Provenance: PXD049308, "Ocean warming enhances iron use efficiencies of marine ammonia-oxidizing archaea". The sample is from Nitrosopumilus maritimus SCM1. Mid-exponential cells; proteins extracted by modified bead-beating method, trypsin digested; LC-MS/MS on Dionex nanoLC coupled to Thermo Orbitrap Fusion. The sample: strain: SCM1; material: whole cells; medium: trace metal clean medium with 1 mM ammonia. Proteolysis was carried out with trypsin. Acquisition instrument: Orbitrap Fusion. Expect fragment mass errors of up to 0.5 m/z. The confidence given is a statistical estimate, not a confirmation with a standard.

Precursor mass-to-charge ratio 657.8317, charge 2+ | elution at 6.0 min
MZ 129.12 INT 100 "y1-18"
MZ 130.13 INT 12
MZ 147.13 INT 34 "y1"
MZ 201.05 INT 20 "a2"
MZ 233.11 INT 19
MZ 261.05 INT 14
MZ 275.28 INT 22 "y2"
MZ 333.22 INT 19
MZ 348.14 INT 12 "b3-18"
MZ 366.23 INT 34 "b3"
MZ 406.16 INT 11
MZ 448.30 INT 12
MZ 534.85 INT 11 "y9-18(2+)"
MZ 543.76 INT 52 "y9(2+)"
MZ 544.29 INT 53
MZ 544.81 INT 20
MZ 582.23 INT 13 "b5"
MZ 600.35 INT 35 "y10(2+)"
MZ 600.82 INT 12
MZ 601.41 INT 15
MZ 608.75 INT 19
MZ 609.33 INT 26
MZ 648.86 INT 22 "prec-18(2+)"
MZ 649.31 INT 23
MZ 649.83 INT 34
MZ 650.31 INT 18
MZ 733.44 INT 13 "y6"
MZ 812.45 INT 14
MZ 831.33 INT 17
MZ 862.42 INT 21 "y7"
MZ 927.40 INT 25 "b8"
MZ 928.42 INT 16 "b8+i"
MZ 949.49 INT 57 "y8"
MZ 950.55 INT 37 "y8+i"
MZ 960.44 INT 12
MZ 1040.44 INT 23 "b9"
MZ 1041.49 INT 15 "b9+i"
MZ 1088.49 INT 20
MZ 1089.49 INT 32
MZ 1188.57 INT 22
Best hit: DLHSESEEIKK (prob. 99%)
Precursor error: +1.9 ppm
Bonds covered: 8 of 10
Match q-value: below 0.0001
Species: Nitrosopumilus maritimus
Observed mass: 1313.649 Da